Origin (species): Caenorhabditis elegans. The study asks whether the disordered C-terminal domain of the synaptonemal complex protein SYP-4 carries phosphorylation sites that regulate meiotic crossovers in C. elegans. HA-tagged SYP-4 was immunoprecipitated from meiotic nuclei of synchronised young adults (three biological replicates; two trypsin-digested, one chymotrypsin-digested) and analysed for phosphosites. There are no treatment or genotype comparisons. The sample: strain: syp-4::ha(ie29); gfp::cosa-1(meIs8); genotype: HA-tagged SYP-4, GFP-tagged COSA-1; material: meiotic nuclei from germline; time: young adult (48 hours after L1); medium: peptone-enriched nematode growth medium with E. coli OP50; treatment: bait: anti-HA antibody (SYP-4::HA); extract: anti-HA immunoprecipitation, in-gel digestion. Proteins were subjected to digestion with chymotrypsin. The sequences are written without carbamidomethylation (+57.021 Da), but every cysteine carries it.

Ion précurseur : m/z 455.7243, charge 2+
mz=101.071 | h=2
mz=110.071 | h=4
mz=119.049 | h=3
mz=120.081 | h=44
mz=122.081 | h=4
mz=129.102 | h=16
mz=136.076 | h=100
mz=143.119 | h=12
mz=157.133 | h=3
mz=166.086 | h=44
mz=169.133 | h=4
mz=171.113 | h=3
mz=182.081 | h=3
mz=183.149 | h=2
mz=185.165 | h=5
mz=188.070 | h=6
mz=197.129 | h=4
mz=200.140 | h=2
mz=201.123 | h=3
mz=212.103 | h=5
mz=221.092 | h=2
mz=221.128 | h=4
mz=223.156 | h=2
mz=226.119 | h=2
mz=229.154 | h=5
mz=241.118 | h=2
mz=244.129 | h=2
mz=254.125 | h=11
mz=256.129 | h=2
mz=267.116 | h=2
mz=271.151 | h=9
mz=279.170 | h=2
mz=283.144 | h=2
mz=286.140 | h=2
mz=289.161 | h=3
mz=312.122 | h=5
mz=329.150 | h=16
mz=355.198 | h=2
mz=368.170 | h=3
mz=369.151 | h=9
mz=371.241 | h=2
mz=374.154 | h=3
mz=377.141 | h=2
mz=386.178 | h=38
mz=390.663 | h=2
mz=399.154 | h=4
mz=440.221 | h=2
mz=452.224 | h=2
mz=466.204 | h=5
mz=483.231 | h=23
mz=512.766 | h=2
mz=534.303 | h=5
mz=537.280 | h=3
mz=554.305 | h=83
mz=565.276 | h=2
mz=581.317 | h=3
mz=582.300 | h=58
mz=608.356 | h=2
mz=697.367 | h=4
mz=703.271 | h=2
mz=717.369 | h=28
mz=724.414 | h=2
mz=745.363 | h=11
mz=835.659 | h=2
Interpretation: NRDPVYF
Match probability: 99%
Chemical formula: C42H59N11O12
Theoretical neutral mass: 909.4345 Da
Explained intensity: 77%
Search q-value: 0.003
Protein: SGTA homodimerisation domain-containing protein (sgt-1, Q21746)
Protein positions: 135-141
Ions assigned:
mz=101.071 | h=2 | annotation=none
mz=110.071 | h=4 | annotation=none
mz=119.049 | h=3 | annotation=none
mz=120.081 | h=44 | annotation=imm. F
mz=122.081 | h=4 | annotation=none
mz=129.102 | h=16 | annotation=none
mz=136.076 | h=100 | annotation=imm. Y
mz=143.119 | h=12 | annotation=none
mz=157.133 | h=3 | annotation=none
mz=166.086 | h=44 | annotation=y1
mz=169.133 | h=4 | annotation=internal PV-CO
mz=171.113 | h=3 | annotation=none
mz=182.081 | h=3 | annotation=none
mz=183.149 | h=2 | annotation=none
mz=185.165 | h=5 | annotation=none
mz=188.070 | h=6 | annotation=none
mz=197.129 | h=4 | annotation=internal PV
mz=200.140 | h=2 | annotation=none
mz=201.123 | h=3 | annotation=none
mz=212.103 | h=5 | annotation=none
mz=221.092 | h=2 | annotation=none
mz=221.128 | h=4 | annotation=none
mz=223.156 | h=2 | annotation=none
mz=226.119 | h=2 | annotation=none
mz=229.154 | h=5 | annotation=none
mz=241.118 | h=2 | annotation=none
mz=244.129 | h=2 | annotation=none
mz=254.125 | h=11 | annotation=b2-NH3
mz=256.129 | h=2 | annotation=none
mz=267.116 | h=2 | annotation=none
mz=271.151 | h=9 | annotation=b2
mz=279.170 | h=2 | annotation=none
mz=283.144 | h=2 | annotation=b5-NH3 2+
mz=286.140 | h=2 | annotation=none
mz=289.161 | h=3 | annotation=none
mz=312.122 | h=5 | annotation=none
mz=329.150 | h=16 | annotation=y2
mz=355.198 | h=2 | annotation=none
mz=368.170 | h=3 | annotation=b3-H2O
mz=369.151 | h=9 | annotation=b3-NH3
mz=371.241 | h=2 | annotation=none
mz=374.154 | h=3 | annotation=none
mz=377.141 | h=2 | annotation=none
mz=386.178 | h=38 | annotation=b3
mz=390.663 | h=2 | annotation=none
mz=399.154 | h=4 | annotation=none
mz=440.221 | h=2 | annotation=none
mz=452.224 | h=2 | annotation=none
mz=466.204 | h=5 | annotation=b4-NH3
mz=483.231 | h=23 | annotation=b4
mz=512.766 | h=2 | annotation=none
mz=534.303 | h=5 | annotation=none
mz=537.280 | h=3 | annotation=none
mz=554.305 | h=83 | annotation=a5
mz=565.276 | h=2 | annotation=b5-NH3
mz=581.317 | h=3 | annotation=none
mz=582.300 | h=58 | annotation=b5
mz=608.356 | h=2 | annotation=none
mz=697.367 | h=4 | annotation=none
mz=703.271 | h=2 | annotation=none
mz=717.369 | h=28 | annotation=a6
mz=724.414 | h=2 | annotation=none
mz=745.363 | h=11 | annotation=b6
mz=835.659 | h=2 | annotation=none